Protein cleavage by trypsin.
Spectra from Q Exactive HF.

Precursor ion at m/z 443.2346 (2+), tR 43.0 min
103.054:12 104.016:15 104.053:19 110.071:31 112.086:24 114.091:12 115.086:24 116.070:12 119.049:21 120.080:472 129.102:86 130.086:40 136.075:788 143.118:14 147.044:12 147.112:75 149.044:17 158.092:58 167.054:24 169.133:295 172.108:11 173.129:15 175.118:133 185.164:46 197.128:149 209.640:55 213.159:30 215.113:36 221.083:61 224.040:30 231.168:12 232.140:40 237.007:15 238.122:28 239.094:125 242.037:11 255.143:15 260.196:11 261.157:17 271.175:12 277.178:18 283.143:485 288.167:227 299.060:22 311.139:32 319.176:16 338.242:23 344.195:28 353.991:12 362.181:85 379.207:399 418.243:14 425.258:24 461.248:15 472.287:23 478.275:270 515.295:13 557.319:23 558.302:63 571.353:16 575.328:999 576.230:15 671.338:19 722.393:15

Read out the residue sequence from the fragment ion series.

A neutral mass of 884.455 Da follows from the precursor at m/z 443.2346 with charge 2+.

The y ions, taken from the C-terminus, build up from water plus a proton (19.018):
y1 175.118: +156.100 = R
y2 232.140: +57.022 = G
y3 379.207: +147.067 = F
y4 478.275: +99.068 = V
y5 575.328: +97.053 = P
y6 722.393: +147.065 = F
Step from the final y ion to the whole peptide (MH+): 163.07 = Y

For the matched peptide, YFPVFGR, the calculated mass is 884.454 Da.

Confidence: very strong
Explained peaks:
575.328: y5
136.075: immonium Y
283.143: a2
120.080: immonium F
379.207: y3
169.133: internal PV-CO
478.275: y4
288.167: y5(2+)
197.128: internal PV
175.118: y1
362.181: y3-NH3
558.302: y5-NH3
158.092: y1-NH3
232.140: y2
215.113: y2-NH3
311.139: b2
344.195: internal FPV
112.086: immonium R-NH3
461.248: y4-NH3
722.393: y6